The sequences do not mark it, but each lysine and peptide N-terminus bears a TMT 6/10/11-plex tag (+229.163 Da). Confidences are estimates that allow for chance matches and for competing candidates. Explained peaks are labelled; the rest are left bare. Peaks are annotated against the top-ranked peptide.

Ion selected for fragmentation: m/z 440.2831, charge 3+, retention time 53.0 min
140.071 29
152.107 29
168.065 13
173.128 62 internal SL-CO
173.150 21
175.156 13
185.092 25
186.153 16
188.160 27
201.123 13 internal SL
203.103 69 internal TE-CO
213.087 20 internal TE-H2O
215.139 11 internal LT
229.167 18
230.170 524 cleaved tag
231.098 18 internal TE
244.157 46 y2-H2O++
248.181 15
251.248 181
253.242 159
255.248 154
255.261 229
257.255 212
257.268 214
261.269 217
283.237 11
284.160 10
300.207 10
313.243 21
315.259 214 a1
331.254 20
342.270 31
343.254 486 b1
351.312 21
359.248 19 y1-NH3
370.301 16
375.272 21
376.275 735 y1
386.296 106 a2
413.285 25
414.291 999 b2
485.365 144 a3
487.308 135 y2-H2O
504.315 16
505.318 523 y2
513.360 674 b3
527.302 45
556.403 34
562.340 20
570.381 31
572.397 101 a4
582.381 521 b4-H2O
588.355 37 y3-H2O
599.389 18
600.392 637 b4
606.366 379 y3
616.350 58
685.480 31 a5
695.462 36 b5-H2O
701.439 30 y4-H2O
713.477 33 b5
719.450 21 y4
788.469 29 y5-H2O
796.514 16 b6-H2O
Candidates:
#1 IAVSLTEK (confidence 99%)
Error: +0.1 ppm
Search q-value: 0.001
From protein: Low-temperature-induced 65 kDa protein (KIW84_012911, A0A9D5BIT4)
Species: Pisum sativum

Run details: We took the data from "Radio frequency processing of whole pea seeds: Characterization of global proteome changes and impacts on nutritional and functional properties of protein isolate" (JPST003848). The sample comes from Lathyrus oleraceus subsp. oleraceus. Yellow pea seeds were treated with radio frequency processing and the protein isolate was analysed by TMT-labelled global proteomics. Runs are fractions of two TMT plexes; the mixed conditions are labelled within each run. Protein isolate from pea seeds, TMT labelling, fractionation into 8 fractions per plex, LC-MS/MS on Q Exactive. The sample: material: seed protein isolate. Peptides were produced with trypsin as the protease. Measurements were performed with Q Exactive as the instrument.